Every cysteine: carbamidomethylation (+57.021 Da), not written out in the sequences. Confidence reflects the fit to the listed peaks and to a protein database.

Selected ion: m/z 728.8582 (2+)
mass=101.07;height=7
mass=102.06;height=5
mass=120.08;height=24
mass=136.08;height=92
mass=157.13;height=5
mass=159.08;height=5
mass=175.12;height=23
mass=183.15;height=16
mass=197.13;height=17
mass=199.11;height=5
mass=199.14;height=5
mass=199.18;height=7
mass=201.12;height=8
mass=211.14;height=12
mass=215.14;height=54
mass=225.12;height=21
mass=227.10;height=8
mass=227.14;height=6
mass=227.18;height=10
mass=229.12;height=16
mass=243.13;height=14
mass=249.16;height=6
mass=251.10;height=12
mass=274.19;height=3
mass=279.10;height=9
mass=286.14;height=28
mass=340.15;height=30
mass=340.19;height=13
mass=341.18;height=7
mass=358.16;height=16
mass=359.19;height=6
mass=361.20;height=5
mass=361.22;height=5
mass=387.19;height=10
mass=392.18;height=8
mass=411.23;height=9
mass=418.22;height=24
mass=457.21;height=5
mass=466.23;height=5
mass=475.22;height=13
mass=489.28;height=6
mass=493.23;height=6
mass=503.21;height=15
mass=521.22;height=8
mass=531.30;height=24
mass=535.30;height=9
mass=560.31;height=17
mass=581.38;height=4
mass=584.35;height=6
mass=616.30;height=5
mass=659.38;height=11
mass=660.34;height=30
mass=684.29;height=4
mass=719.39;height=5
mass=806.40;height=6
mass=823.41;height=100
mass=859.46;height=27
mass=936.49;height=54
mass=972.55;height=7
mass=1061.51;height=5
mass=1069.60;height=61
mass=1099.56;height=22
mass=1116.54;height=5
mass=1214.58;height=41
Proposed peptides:
1. ELDYLYELGWR (0.99)
Monoisotopic mass: 1455.7034 Da
Precursor mass error: -1.1 ppm
Cleavages seen: 9 of 10
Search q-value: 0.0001
Protein match: Uncharacterized methyltransferase sll1242 (sll1242, P42349)
Species: Synechocystis sp.
Peaks accounted for:
ion	m/z
y6	823.41
immonium Y	136.08
y7	936.49
a2	215.14
y9	1214.58
y5	660.34
b3-H2O	340.15
y3	418.22
y4	531.30
y1	175.12
y8	1099.56
b2-H2O	225.12
b3	358.16
internal-LD	229.12
b4-H2O	503.21
b2	243.13
internal-DY-CO	251.10
internal-DY	279.10
b4	521.22
internal-LD-CO	201.12
internal-LDY	392.18
a4	493.23
b5-H2O	616.30
y2	361.20
a1	102.06

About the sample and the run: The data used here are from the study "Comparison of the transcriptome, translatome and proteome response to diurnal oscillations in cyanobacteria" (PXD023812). Source organism: Synechocystis sp. PCC 6803 substr. GT-I. Recorded for this sample: strain: PCC 6803 substrain GT-I; material: cells; medium: BG-11; setting: turbidostat photobioreactor, artificial day-night light regime, 7% CO2. Protease used: trypsin. Which instrument and fragmentation? Q Exactive HF and HCD.